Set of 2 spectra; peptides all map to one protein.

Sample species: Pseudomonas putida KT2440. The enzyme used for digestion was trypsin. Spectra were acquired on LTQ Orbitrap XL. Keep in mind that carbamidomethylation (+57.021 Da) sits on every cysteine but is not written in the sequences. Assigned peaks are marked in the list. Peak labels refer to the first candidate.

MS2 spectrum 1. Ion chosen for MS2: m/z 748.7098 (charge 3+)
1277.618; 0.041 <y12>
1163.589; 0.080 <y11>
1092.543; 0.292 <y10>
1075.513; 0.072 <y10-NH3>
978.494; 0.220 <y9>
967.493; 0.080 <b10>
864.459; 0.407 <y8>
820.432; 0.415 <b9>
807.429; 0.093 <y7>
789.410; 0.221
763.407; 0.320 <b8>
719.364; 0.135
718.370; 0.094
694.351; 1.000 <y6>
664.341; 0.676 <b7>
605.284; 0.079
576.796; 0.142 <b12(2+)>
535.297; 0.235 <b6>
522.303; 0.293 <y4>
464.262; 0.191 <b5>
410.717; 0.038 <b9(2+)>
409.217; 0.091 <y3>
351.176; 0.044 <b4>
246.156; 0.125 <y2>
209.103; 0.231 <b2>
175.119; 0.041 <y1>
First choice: HAAALAEVGFNANNGIGDLYAR, probability 98%

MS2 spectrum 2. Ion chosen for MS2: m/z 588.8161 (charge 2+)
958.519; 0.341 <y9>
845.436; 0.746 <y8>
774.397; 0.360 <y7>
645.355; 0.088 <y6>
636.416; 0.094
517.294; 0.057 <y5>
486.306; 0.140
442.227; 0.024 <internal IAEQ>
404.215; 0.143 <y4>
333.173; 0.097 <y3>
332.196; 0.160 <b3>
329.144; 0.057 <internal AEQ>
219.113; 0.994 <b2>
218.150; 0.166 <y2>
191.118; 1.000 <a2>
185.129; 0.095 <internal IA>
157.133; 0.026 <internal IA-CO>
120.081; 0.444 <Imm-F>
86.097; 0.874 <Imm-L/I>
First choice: AFIAEQIADAK, probability 99%

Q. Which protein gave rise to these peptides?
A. Isocitrate dehydrogenase [NADP] (idh, Q88FS1).

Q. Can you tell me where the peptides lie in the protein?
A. AFIAEQIADAK (235-245), HAAALAEVGFNANNGIGDLYAR (283-304).

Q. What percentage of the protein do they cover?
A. The covered part amounts to 33 of 741 residues (4%).